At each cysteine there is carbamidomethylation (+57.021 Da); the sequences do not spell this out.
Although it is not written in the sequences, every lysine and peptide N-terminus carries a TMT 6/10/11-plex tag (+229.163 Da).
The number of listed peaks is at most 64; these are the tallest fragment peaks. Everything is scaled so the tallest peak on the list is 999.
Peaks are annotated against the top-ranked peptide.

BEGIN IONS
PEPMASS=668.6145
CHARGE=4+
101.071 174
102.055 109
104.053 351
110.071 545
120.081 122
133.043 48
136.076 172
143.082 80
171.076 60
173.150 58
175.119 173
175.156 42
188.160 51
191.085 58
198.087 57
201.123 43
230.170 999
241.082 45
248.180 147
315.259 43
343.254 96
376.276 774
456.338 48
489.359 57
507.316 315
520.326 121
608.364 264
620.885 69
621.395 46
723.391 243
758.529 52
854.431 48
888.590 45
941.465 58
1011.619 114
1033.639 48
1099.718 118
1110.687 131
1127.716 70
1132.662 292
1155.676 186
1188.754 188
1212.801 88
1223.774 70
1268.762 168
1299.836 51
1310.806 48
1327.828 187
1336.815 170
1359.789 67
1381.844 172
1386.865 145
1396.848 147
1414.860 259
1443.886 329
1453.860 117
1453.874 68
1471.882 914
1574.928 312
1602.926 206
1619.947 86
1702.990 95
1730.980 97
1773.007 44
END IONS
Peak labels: 376.276 is y1 | 507.316 is y2 | 608.364 is y3 | 723.391 is y4 | 854.431 is y5 | 941.465 is y6 | 1127.716 is b6 | 1327.828 is b8 | 1414.860 is b9 | 1471.882 is b10 | 1602.926 is b11 | 1730.980 is b12 | 1011.619 is b5-NH3 | 1110.687 is b6-NH3 | 1223.774 is b7-NH3 | 1310.806 is b8-NH3 | 1396.848 is b9-H2O | 1453.874 is b10-H2O | 1099.718 is a6 | 1299.836 is a8 | 1386.865 is a9 | 1443.886 is a10 | 1574.928 is a11 | 1702.990 is a12 | 201.123 is int(IS) | 101.071 is Q immonium | 104.053 is M immonium | 230.170 is whole tag
Best hit: KGRPMVISSGMQSMDTMK - secure
Calculated mass: 2670.4298 Da
Matched intensity: 63%
Bond coverage: 11 of 17
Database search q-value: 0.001
Neutral mass: 2670.429 Da
Order not fixed by the main ion series: K1-V6, I7-S8

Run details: This sample is of Homo sapiens origin. Conditions of this sample: material: esophageal biopsy; multiplexed: Barrett's esophagus, paired adjacent normal and non-Barrett's control biopsies. The sample was digested using trypsin. Instrument | Q Exactive HF-X. The peak lists were processed by MaxQuant, which moves fragments of known charge to their 1+ m/z.